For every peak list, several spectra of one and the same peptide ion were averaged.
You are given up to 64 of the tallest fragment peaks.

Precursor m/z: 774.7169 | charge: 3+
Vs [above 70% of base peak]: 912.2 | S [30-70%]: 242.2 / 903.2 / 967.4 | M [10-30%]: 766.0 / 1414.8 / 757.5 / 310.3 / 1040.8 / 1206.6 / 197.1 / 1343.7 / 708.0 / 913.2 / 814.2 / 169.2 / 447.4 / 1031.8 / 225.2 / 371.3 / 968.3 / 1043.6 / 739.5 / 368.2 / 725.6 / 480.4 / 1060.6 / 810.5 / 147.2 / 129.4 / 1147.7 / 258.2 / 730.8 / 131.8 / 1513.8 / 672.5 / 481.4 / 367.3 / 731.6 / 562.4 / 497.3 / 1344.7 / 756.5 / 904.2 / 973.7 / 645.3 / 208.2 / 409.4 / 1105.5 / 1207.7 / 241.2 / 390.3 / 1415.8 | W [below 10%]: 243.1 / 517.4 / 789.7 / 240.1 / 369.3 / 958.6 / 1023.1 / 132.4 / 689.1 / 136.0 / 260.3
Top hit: LQEQ[Deamidated]PVIVAHTENHYDGSGVK 95%
Modified residues: deamidation on Q4; Monoisotopic mass: 2321.1288 Da
Interpreted peaks: [(147.2, "y1"), (390.3, "y4"), (447.4, "y5"), (562.4, "y6"), (725.6, "y7"), (1206.6, "y11"), (1343.7, "y12"), (672.5, "y12++"), (1414.8, "y13"), (708.0, "y13++"), (1513.8, "y14"), (757.5, "y14++"), (814.2, "y15++"), (912.2, "y17++"), (242.2, "b2"), (371.3, "b3"), (967.4, "b17++"), (903.2, "y17-H2O++"), (225.2, "b2-NH3"), (1105.5, "y10 or y20++"), (1207.7, "y11 isotope"), (1344.7, "y12 isotope"), (1415.8, "y13 isotope")]

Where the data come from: Sample from Zea mays. The fragmentation method was HCD. Fragments were measured at unit resolution, so match them within 0.5 m/z.